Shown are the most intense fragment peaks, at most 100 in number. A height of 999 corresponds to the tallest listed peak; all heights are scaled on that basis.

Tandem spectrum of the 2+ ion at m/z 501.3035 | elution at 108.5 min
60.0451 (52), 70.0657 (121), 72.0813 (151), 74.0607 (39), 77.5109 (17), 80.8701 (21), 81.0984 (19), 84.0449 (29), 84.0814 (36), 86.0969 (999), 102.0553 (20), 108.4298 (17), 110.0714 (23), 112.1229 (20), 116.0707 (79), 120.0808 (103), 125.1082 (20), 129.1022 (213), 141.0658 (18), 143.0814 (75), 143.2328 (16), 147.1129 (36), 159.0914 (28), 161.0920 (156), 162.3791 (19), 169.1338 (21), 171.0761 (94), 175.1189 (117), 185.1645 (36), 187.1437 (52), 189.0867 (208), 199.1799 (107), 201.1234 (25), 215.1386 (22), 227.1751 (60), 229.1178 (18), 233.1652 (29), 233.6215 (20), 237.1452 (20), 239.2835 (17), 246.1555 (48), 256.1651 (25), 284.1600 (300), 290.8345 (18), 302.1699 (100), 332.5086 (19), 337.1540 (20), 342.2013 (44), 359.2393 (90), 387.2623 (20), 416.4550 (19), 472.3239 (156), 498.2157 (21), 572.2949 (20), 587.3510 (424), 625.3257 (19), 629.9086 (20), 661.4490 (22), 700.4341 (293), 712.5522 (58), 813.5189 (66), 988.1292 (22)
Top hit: STLLDILAR [firm]
Modified residues: none
Matched intensity: 69%
Organism: Cryptococcus neoformans
Neutral mass: 1000.592 Da
Residues the ladder does not order: S1-T2
Assignments: 60.0451 a(1) | 74.0607 imm(T) | 86.0969 imm(L/I) | 161.0920 a(2) | 171.0761 b(2)-H2O | 175.1189 y(1) | 187.1437 int TL-CO | 189.0867 b(2) | 199.1799 int LL-CO | 201.1234 int LD-CO | 215.1386 int TL | 227.1751 int LL | 229.1178 int LD | 246.1555 y(2) | 284.1600 b(3)-H2O | 302.1699 b(3) | 342.2013 int LLD | 359.2393 y(3) | 472.3239 y(4) | 587.3510 y(5) | 700.4341 y(6) | 813.5189 y(7)

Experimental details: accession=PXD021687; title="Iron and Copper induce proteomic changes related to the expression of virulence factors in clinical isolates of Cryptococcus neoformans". The sample material stems from Cryptococcus neoformans VNI. The study asks how combined iron and copper exposure changes the cytoplasmic proteome of two clinical isolates of Cryptococcus neoformans var. grubii VNI with high and low pathogenicity. Each isolate was grown in minimal medium with or without 50 µM iron plus 500 µM copper, in four biological replicates, and the conditions were compared by label-free quantitative proteomics. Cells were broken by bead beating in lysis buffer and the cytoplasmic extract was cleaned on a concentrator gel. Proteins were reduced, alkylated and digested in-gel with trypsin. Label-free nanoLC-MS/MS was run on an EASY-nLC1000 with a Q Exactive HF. Recorded for this sample: strain: clinical isolate 2807 (VNI); material: cytoplasmic protein extract of yeast cells; medium: minimal medium. The enzyme used for digestion was trypsin. Instrument = Q Exactive HF.